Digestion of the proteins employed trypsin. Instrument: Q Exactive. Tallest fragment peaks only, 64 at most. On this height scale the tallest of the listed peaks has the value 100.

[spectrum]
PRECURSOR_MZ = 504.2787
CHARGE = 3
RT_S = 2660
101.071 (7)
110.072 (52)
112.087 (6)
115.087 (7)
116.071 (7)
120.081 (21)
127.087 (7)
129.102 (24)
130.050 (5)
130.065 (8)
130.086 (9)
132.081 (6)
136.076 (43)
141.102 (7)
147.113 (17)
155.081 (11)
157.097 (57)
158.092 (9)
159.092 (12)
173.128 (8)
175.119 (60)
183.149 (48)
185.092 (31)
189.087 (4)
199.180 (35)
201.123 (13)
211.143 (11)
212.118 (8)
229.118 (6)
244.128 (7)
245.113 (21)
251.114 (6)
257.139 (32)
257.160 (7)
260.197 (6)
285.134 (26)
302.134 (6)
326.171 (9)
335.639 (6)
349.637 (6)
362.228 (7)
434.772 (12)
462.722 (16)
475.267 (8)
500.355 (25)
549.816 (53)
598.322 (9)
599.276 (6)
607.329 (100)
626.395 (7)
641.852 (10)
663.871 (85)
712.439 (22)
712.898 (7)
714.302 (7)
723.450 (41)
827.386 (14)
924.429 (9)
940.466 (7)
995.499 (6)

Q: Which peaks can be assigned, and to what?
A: y1 at 175.12 | y4 at 500.36 | y6 at 712.44 | y7++ at 434.77 | y9++ at 549.82 | y10++ at 607.33 | y11++ at 663.87 | y12+++ at 475.27 | b2 at 185.09 | y1-NH3 at 158.09 | y2-NH3 at 257.16 | y10-H2O++ at 598.32 | a2 at 157.10 | int(PI-CO) at 183.15 | int(ID-CO) at 201.12 | int(PI) at 211.14 | int(ID) at 229.12 | int(PID) at 326.17 | R-NH3 immonium at 112.09

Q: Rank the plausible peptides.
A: SPIDTERPDLLVR
Conf.: 99%